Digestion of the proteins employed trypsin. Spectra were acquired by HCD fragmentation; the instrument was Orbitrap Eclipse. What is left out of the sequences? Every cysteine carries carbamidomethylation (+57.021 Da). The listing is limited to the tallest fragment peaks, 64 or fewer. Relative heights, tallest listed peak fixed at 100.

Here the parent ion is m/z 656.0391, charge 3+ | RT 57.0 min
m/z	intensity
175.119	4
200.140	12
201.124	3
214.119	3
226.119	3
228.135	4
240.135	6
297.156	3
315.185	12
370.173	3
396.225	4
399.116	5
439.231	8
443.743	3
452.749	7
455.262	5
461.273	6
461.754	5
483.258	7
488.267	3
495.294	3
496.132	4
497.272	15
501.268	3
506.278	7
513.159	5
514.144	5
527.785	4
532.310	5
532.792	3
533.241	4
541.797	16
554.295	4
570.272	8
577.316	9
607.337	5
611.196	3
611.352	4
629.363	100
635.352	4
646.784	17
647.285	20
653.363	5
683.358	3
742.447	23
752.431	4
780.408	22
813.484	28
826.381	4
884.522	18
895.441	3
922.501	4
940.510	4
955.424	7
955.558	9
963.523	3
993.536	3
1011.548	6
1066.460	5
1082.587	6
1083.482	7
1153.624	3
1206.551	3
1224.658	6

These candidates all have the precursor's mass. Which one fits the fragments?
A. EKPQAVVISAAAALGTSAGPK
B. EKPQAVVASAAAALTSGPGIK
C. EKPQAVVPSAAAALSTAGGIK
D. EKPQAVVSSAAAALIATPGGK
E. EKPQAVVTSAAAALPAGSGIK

E

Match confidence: 0.99
Assigned peaks:
VT internal 201.124
AAA internal 214.119
PQ internal 226.119
b2-H2O 240.135
PQA internal 297.156
y7++ 315.185
PAGSG internal 370.173
PQAV internal 396.225
a4 455.262
y5 461.273
b9-H2O++ 461.754
b4 483.258
PQAVV internal 495.294
b10-H2O++ 497.272
b10++ 506.278
y6 532.310
b11-H2O++ 532.792
b11++ 541.797
b5 554.295
b12++ 577.316
y7-H2O 611.352
y7 629.363
b6-H2O 635.352
b6 653.363
y8 742.447
b7 752.431
y9 813.484
y10 884.522
b9-H2O 922.501
b9 940.510
y11 955.558
b10-H2O 993.536
b10 1011.548
b11 1082.587
b12 1153.624
b13 1224.658